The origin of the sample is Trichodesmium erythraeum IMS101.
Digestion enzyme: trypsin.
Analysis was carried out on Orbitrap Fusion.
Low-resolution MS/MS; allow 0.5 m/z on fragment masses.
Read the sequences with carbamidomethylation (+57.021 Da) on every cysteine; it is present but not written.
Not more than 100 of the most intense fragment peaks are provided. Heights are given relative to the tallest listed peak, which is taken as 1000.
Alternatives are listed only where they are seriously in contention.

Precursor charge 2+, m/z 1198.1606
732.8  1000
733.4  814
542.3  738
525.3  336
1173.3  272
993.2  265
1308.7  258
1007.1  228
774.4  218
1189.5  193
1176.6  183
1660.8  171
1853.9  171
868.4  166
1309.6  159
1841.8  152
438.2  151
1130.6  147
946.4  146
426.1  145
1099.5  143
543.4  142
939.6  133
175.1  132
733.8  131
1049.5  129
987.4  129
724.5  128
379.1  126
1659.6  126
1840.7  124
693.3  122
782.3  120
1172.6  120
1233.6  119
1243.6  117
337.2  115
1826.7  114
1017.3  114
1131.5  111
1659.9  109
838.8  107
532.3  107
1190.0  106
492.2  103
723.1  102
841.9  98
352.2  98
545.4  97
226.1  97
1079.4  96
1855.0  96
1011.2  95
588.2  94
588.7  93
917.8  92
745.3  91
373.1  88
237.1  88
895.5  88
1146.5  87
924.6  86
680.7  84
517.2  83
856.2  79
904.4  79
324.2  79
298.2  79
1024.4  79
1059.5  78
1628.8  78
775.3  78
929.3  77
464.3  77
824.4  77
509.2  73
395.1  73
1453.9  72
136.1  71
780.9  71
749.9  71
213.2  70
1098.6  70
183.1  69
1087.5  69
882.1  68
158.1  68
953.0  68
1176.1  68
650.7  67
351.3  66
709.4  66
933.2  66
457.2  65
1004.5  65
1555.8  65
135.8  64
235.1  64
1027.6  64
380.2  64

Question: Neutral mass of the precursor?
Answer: 2394.307 Da, where the mass equals 2 times (m/z − 1.00728).

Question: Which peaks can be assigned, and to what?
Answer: y(1)-NH3 = 158.1 | y(1) = 175.1 | b(2) = 183.1 | a(4) = 351.3 | b(4) = 379.1 | a(5) = 464.3 | b(5) = 492.2 | y(5)-NH3 = 525.3 | y(5) = 542.3 | y(5) M+1 = 543.4 | b(6)-NH3 = 588.2 | y(14)++ = 732.8 | y(8)-NH3 = 824.4 | a(10) = 1059.5 | b(10) = 1087.5 | y(11) = 1098.6 | y(13) = 1308.7 | y(13) M+1 = 1309.6 | b(14) = 1453.9 | y(16)-NH3 = 1659.9 | b(18) = 1853.9 | b(18) M+1 = 1855.0

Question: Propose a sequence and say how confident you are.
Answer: [Gln->pyro-Glu]-QAVPLLNPDRPLVGTGLEPQAAR 99%

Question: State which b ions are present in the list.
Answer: b2, b4, b5, b10, b14 and b18.

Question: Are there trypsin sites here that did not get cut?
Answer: Missed cleavages: none.

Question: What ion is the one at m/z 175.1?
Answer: Assignment for m/z 175.1: y(1), i.e. the last residue (R), charge 1+.